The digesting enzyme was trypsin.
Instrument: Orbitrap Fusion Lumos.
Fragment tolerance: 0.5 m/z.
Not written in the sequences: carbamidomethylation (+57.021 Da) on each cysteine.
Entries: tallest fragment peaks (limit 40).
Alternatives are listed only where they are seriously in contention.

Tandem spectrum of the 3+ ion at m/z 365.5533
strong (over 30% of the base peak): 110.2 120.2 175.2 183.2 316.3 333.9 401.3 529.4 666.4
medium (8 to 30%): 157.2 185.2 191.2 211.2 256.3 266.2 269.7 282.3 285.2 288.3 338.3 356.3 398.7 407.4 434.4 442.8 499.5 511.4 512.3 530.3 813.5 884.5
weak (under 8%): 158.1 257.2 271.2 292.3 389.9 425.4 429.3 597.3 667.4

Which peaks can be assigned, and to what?
110.2  imm(H)
120.2  imm(F)
157.2  y1-H2O
175.2  y1
183.2  a2
211.2  b2
271.2  y2-NH3
282.3  b3
288.3  y2
333.9  y5 2+
401.3  y3
407.4  y6 2+
429.3  b4
442.8  y7 2+
499.5  y8 2+
529.4  y4
530.3  y4 isotope
666.4  y5
667.4  y5 isotope
813.5  y6
884.5  y7

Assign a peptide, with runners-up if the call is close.
PLAFHQLIR (very high, 99%)

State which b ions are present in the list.
b2, b3 and b4.

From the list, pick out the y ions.
y1, y2, y3, y4, y5, y6, y7 and y8.

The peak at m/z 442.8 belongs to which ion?
m/z 442.8, ion y7 2+, the last 7 residues (AFHQLIR), charge 2+.

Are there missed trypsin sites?
No missed cleavages.